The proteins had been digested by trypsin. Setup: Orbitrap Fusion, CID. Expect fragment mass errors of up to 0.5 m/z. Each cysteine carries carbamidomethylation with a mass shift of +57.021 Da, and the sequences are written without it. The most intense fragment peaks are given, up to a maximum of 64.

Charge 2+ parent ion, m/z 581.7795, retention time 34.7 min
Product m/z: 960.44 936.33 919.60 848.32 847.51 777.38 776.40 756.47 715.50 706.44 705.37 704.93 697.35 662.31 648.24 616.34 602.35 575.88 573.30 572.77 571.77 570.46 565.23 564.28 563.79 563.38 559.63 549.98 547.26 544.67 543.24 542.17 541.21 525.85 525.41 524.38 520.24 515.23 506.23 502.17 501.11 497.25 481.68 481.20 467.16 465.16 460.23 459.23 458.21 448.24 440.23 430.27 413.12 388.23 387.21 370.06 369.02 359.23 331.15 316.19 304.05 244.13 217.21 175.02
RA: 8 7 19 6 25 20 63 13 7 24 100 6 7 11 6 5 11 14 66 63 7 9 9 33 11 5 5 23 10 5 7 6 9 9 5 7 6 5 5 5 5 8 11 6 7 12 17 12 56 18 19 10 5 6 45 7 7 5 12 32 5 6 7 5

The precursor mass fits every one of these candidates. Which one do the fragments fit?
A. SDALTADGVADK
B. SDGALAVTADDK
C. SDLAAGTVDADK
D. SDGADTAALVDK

Candidate C, SDLAAGTVDADK. How many b and y ions does each candidate match? 6 for A, 7 for B, 14 for C and 6 for D.

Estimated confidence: 99%
Fragment ions:
705.37  y_7
572.77  parent-H2O^2+
776.40  y_8
458.21  b_5
387.21  b_4
316.19  b_3
847.51  y_9
706.44  y_7 M+1
777.38  y_8 M+1
440.23  b_5-H2O
448.24  y_4
459.23  b_5 M+1
547.26  y_5
430.27  a_5
497.25  b_6-H2O
960.44  y_10
715.50  b_8
697.35  b_8-H2O
244.13  y_2-H2O
848.32  y_9 M+1
388.23  b_4 M+1
616.34  b_7
515.23  b_6
359.23  a_4
175.02  a_2